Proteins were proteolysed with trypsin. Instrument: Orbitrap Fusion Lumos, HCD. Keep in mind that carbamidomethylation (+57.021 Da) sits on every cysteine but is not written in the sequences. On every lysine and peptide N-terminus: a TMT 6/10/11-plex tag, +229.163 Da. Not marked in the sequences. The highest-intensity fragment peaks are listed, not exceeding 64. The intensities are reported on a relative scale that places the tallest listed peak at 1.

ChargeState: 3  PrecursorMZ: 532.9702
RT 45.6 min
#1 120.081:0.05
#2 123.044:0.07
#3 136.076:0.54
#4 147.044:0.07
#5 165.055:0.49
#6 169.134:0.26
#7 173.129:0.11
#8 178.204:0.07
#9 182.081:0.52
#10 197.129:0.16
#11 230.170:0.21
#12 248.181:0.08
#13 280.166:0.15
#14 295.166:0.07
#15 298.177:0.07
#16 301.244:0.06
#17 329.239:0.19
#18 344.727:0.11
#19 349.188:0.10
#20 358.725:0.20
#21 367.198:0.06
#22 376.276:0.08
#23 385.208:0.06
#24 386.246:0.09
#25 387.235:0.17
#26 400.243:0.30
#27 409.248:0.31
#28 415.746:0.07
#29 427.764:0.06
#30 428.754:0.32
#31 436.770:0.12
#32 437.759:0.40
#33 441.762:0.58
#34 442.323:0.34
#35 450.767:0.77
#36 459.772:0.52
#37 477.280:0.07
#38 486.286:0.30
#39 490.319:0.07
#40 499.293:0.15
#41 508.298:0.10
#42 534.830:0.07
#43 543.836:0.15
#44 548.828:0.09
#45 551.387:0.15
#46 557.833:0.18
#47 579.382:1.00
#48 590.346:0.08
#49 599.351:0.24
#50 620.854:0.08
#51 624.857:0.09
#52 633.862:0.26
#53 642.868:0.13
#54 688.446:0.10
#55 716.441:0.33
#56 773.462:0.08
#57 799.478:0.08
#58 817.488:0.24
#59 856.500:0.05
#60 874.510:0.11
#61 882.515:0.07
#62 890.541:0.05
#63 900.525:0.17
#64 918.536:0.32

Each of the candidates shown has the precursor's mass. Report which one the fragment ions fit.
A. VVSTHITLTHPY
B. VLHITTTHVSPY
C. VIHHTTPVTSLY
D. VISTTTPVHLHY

C: VIHHTTPVTSLY. Tally of matched b and y ions: 2 for A, 4 for B, 13 for C and 3 for D.

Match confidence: 0.99
What each peak is: 136.076 = imm(Y), 169.134 = internal-PV-CO, 182.081 = y1, 197.129 = internal-PV, 230.170 = intact tag, 280.166 = internal-TPV-H2O, 295.166 = y2, 298.177 = internal-TPV, 301.244 = a1, 329.239 = b1, 358.725 = b4²⁺, 385.208 = internal-PVTS, 400.243 = b5-H2O²⁺, 409.248 = b5²⁺, 442.323 = b2, 450.767 = b6-H2O²⁺, 459.772 = b6²⁺, 499.293 = b7-H2O²⁺, 508.298 = b7²⁺, 548.828 = b8-H2O²⁺, 551.387 = a3, 557.833 = b8²⁺, 579.382 = b3, 599.351 = b9-H2O²⁺, 642.868 = b10-H2O²⁺, 688.446 = a4, 716.441 = b4, 799.478 = b5-H2O, 817.488 = b5, 890.541 = a6, 900.525 = b6-H2O, 918.536 = b6